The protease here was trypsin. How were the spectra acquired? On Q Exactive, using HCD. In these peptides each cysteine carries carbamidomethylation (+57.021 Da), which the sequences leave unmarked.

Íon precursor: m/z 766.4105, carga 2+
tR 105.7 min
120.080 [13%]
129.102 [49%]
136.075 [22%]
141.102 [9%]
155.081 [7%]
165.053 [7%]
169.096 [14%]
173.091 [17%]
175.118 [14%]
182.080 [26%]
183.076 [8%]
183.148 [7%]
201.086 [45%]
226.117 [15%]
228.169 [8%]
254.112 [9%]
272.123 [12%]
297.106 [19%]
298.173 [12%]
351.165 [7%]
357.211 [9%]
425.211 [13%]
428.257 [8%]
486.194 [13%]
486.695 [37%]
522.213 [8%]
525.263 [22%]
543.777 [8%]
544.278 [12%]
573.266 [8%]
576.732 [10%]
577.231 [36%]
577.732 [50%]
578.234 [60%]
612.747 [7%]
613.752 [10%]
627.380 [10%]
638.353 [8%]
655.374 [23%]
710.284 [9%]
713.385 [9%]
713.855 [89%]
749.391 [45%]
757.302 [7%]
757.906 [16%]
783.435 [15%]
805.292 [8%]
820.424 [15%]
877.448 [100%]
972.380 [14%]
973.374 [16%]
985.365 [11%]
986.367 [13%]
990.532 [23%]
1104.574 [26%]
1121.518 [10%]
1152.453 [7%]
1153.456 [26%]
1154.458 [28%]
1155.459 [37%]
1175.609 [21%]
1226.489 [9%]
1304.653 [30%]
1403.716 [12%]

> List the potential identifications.
KVEANIGAPQVSYR
How sure: secure, 99%

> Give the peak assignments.
175.118 (y1) | 425.211 (y3) | 749.391 (y6) | 820.424 (y7) | 877.448 (y8) | 990.532 (y9) | 1104.574 (y10) | 1175.609 (y11) | 1304.653 (y12) | 1403.716 (y13) | 228.169 (b2) | 357.211 (b3) | 655.374 (b6) | 783.435 (b8) | 544.278 (y10-NH3++) | 525.263 (b5-NH3) | 638.353 (b6-NH3) | 627.380 (a6) | 226.117 (internal-GAP) | 136.075 (immonium Y)

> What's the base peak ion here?
That's y8 at m/z 877.448, in other words the last 8 residues (GAPQVSYR), charge 1+.

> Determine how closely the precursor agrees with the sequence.
The error is -5.9 ppm, given a calculated m/z of 766.4150.